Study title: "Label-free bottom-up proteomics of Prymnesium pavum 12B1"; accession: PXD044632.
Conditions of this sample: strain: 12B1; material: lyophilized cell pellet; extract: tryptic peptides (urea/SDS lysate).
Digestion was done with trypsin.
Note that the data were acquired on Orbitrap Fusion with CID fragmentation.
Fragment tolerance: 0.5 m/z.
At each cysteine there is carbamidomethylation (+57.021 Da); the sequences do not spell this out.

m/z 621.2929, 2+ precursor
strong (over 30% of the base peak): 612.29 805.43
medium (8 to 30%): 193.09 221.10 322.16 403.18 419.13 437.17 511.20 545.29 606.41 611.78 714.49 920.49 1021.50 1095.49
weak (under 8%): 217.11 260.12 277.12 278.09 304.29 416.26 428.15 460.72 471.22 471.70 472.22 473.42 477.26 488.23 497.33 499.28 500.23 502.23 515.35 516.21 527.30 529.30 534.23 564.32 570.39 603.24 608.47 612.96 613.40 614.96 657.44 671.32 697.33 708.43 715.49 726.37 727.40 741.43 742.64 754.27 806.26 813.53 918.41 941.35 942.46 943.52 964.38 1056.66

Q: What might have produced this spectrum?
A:
1. GYTDPYGPLMK | 0.99

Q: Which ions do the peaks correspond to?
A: [(612.29, "p-H2O 2+"), (805.43, "y7"), (920.49, "y8"), (437.17, "b4"), (1021.50, "y9"), (221.10, "b2"), (419.13, "b4-H2O"), (193.09, "a2"), (511.20, "y9 2+"), (322.16, "b3"), (1095.49, "b10"), (545.29, "y5"), (403.18, "y7 2+"), (708.43, "y6"), (527.30, "y5-H2O"), (697.33, "b6"), (488.23, "y4"), (754.27, "b7"), (534.23, "b5"), (964.38, "b9"), (278.09, "y2"), (471.22, "y4-NH3"), (806.26, "y7 13C"), (260.12, "y2-H2O")]